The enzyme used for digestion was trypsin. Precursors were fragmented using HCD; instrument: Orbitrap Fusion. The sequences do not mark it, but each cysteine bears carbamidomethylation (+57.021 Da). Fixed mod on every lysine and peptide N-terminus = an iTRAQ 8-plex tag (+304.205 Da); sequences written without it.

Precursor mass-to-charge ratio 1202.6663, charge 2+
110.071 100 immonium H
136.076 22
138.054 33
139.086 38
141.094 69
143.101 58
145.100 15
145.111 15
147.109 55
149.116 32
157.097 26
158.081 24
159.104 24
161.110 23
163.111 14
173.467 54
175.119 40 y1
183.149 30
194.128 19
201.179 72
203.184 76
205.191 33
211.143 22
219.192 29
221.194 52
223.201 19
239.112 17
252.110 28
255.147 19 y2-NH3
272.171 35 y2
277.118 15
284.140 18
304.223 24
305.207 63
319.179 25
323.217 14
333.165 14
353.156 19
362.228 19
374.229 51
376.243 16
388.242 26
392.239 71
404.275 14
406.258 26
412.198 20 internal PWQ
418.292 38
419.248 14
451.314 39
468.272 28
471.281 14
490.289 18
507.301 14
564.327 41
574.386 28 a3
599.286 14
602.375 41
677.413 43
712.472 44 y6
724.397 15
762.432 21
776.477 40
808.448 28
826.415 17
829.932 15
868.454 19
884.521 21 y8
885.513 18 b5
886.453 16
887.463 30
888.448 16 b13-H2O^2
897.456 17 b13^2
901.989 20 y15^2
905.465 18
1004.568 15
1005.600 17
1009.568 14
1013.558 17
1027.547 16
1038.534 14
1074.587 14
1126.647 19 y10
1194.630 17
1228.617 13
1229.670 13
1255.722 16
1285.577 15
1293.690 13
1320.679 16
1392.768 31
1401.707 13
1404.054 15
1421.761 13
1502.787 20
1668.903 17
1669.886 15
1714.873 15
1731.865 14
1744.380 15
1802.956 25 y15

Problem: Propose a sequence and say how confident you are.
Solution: SPLPWQHQLEGDTLIIPR, 99%

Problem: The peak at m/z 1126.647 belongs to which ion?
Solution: The ion y10 gives the peak at m/z 1126.647; it corresponds to the last 10 residues (LEGDTLIIPR), charge 1+.

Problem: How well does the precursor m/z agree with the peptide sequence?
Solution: Calculation gives m/z 1202.6681, hence an error of -1.5 ppm.

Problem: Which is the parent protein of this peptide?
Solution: Basement membrane-specific heparan sulfate proteoglycan core protein (A0A481BCW8), residues 3262 to 3279 (not unique: other genes encoding it, 12).

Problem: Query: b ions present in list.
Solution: b5 and b13.